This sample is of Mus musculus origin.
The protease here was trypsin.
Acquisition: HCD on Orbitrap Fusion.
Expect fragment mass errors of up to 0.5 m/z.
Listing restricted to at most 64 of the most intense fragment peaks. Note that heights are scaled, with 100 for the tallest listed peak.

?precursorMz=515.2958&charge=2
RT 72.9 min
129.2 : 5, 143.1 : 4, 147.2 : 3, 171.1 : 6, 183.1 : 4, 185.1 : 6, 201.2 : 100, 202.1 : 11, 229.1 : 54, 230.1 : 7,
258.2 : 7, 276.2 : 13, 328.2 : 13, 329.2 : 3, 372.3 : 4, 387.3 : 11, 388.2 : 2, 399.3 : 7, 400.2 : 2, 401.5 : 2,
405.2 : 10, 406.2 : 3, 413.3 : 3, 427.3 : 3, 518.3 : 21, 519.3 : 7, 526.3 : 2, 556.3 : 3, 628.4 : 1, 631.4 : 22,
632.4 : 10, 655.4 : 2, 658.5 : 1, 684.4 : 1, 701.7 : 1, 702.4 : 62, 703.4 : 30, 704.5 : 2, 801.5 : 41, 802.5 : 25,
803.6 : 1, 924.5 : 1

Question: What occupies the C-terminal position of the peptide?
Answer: Lysine (K)

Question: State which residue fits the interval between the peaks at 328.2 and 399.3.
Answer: The residue mass of alanine (A) is 71.0, which matches the gap of 71.1.

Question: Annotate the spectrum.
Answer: 147.2 = y1 | 276.2 = y2 | 405.2 = y3 | 518.3 = y4 | 631.4 = y5 | 702.4 = y6 | 801.5 = y7 | 229.1 = b2 | 328.2 = b3 | 399.3 = b4 | 129.2 = y1-H2O | 258.2 = y2-H2O | 387.3 = y3-H2O | 684.4 = y6-H2O | 201.2 = a2 | 400.2 = b4 iso1 | 406.2 = y3 iso1 | 519.3 = y4 iso1 | 632.4 = y5 iso1 | 703.4 = y6 iso1 | 802.5 = y7 iso1

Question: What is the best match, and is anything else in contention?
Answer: DLVAILEEK [very high]